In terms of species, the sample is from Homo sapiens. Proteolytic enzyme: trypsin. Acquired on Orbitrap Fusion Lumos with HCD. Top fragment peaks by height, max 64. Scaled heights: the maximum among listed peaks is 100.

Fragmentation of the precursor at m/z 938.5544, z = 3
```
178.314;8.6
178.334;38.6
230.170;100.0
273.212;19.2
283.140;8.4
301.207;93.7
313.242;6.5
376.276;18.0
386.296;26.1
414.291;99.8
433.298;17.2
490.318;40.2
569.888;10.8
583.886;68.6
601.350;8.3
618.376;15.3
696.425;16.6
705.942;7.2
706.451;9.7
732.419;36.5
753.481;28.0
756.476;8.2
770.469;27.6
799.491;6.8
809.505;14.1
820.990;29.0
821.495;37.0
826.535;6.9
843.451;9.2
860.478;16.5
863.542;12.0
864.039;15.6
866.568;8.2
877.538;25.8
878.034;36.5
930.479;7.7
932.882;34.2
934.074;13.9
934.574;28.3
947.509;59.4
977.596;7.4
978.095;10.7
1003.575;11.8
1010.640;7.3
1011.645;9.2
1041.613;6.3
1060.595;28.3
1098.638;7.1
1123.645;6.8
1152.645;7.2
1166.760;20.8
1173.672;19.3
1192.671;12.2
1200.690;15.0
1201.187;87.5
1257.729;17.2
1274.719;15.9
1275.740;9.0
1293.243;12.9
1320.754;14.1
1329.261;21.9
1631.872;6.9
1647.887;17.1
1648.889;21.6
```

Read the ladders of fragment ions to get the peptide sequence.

The precursor has m/z 938.5544 and charge 3+, which gives a neutral mass of 2812.641 Da.

y series, read from the C-terminus, starting from water plus a proton (19.018):
y1 376.276: +357.258 = K(+229.16)
y2 433.298: +57.022 = G
y3 490.318: +57.020 = G
y4 618.376: +128.058 = Q
y5 732.419: +114.043 = N
y6 860.478: +128.059 = Q
y7 947.509: +87.031 = S
y8 1060.595: +113.086 = L/I
y9 1173.672: +113.077 = L/I
y10 1274.719: +101.047 = T
y 1647.887: +373.168 = an open gap
From the final y ion to the full peptide (MH+): 1165.76 = an open gap

b series | from N-terminus | start H+ (1.007):
b1 301.207: +300.200 = A with the terminal +229.16
b2 414.291: +113.084 = L/I
b 696.425: +282.134 = an open gap
b 809.505: +113.080 = L/I
b 1166.760: +357.255 = K(+229.16)

Putting the steps together: [TMT6plex]-AL[282.134]LK[TMT6plex][373.168]TLLSQNQGGK[TMT6plex]. This is not a full sequence. Mass does not tell L from I, so L stands for either.

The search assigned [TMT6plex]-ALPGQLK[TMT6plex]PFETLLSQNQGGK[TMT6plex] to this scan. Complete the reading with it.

282.134 Da is PGQ, whose residues add up to 282.133.
373.168 Da is PFE, whose residues add up to 373.164.
Total: 2812.642 Da calculated, 2812.641 Da from the precursor.

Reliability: 0.99
Annotated peaks:
y1 376.276
y2 433.298
y3 490.318
y4 618.376
y5 732.419
y6 860.478
y7 947.509
y8 1060.595
y9 1173.672
y10 1274.719
y13 1647.887
y16++ 1123.645
y18++ 1200.690
b1 301.207
b2 414.291
b5 696.425
b6 809.505
b7 1166.760
b7++ 583.886
b9++ 705.942
b10++ 770.469
b11++ 820.990
b12++ 877.538
b13++ 934.074
b14++ 977.596
b15++ 1041.613
b16++ 1098.638
y4-NH3 601.350
y6-NH3 843.451
y7-NH3 930.479
a1 273.212
a2 386.296
precursor-NH3+++ 932.882
PGQ internal 283.140
PGQLK[TMT6plex] internal 753.481
whole tag 230.170
b11++ M+1 821.495
b12++ M+1 878.034
b13++ M+1 934.574
b14++ M+1 978.095
y13 M+1 1648.889